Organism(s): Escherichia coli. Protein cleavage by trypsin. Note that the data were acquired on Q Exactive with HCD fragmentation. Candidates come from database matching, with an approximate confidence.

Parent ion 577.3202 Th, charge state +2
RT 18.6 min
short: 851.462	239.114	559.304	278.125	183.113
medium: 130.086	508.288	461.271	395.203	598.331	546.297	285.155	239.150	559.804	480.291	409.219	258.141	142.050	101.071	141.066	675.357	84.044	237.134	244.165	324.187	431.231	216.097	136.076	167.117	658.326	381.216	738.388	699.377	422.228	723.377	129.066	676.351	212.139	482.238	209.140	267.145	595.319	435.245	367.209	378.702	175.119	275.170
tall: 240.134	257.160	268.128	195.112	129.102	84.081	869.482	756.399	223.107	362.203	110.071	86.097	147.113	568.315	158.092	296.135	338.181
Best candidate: [Carbamidomethyl]-QVLGTHVSQK - very weak
Peak assignments:
* 147.11 = y1
* 275.17 = y2
* 362.20 = y3
* 461.27 = y4
* 598.33 = y5
* 699.38 = y6
* 756.40 = y7
* 378.70 = y7^2
* 869.48 = y8
* 435.25 = y8^2
* 285.16 = b2
* 129.10 = y1-18
* 130.09 = y1-17
* 258.14 = y2-17
* 738.39 = y7-18
* 267.15 = b2-18
* 268.13 = b2-17
* 381.22 = b3-17
* 675.36 = b6-18
* 338.18 = b6-18^2
* 431.23 = b8-18^2
* 158.09 = a1
* 257.16 = a2
* 568.32 = prec-18^2
* 209.14 = internal-HV-28
* 216.10 = internal-SQ
* 237.13 = internal-HV
* 239.11 = internal-TH
* 278.13 = internal-GTH-18
* 296.14 = internal-GTH
* 395.20 = internal-GTHV
* 409.22 = internal-LGTH
* 84.04 = imm Q-17
* 84.08 = imm K-17
* 86.10 = imm L/I
* 101.07 = imm Q
* 110.07 = imm H